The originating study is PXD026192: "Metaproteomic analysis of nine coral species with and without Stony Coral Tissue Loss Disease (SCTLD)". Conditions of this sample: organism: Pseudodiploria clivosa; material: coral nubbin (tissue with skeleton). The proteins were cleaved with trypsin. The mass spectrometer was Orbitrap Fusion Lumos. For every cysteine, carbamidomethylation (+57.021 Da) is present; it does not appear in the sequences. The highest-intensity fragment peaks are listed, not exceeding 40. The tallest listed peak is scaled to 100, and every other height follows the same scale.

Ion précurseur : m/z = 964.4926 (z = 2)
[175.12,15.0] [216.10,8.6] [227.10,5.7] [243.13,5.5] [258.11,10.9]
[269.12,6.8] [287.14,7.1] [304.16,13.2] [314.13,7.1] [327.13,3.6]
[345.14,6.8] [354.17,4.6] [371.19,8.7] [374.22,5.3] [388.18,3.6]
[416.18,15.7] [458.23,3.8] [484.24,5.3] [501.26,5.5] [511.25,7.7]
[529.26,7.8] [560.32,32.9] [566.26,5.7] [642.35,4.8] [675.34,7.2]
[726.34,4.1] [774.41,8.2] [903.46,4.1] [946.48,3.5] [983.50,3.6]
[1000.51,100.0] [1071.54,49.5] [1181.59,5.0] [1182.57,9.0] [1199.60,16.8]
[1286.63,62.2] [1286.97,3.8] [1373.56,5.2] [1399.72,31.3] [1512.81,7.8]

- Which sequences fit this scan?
  ASQELLSQAPEVDTVANR
Probability correct: 0.99
Could also be: none

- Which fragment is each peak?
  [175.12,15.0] [y1] [216.10,8.6] [SQ internal] [227.10,5.7] [PE internal] [243.13,5.5] [EL internal] [258.11,10.9] [QE internal]
[269.12,6.8] [b3-H2O] [287.14,7.1] [b3] [304.16,13.2] [?] [314.13,7.1] [?] [327.13,3.6] [SQE-H2O internal]
[345.14,6.8] [SQE internal] [354.17,4.6] [?] [371.19,8.7] [QEL internal] [374.22,5.3] [?] [388.18,3.6] [?]
[416.18,15.7] [b4] [458.23,3.8] [SQEL internal] [484.24,5.3] [?] [501.26,5.5] [a5] [511.25,7.7] [b5-H2O]
[529.26,7.8] [b5] [560.32,32.9] [y5] [566.26,5.7] [?] [642.35,4.8] [b6] [675.34,7.2] [y6]
[726.34,4.1] [?] [774.41,8.2] [y7] [903.46,4.1] [y8] [946.48,3.5] [?] [983.50,3.6] [?]
[1000.51,100.0] [y9] [1071.54,49.5] [y10] [1181.59,5.0] [y11-H2O] [1182.57,9.0] [y11-NH3] [1199.60,16.8] [y11]
[1286.63,62.2] [y12] [1286.97,3.8] [?] [1373.56,5.2] [?] [1399.72,31.3] [y13] [1512.81,7.8] [y14]

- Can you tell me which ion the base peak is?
  The peak at m/z 1000.51 is the ion y9, which here means the last 9 residues (PEVDTVANR), charge 1+.

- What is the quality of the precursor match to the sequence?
  Calculation gives m/z 964.4896, hence an error of +3.1 ppm.

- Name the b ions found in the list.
  b3, b4, b5 and b6.

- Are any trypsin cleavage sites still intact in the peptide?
  The peptide contains none.